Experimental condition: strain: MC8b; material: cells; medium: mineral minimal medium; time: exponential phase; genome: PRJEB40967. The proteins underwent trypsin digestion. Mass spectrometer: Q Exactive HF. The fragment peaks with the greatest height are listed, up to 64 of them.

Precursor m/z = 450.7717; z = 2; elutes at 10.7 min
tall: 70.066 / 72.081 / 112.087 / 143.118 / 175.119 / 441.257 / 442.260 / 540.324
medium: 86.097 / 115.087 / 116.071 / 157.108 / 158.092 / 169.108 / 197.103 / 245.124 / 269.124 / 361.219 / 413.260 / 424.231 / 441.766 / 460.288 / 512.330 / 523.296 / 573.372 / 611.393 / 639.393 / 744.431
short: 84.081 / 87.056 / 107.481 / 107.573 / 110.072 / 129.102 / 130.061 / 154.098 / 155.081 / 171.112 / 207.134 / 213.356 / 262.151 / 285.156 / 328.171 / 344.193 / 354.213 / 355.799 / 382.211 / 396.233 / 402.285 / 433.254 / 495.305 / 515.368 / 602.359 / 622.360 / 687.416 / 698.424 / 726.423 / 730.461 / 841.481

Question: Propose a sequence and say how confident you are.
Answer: {"RGNIVVSR": "99%"}

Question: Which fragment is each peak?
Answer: 72.081 [immonium V]; 86.097 [immonium L/I]; 87.056 [immonium N]; 112.087 [immonium R-NH3]; 157.108 [y1-H2O]; 158.092 [y1-NH3]; 175.119 [y1]; 197.103 [b2-NH3]; 245.124 [y2-NH3]; 262.151 [y2]; 285.156 [int GNI]; 328.171 [b3]; 344.193 [y3-NH3]; 361.219 [y3]; 413.260 [a4]; 424.231 [b4-NH3]; 441.257 [b4]; 441.766 [precursor-H2O++]; 442.260 [precursor-NH3++]; 460.288 [y4]; 512.330 [a5]; 523.296 [b5-NH3]; 540.324 [b5]; 573.372 [y5]; 622.360 [b6-NH3]; 639.393 [b6]; 687.416 [y6]; 726.423 [b7]; 744.431 [y7]

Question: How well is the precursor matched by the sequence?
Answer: m/z calculated: 450.7723. Resulting error: -1.4 ppm.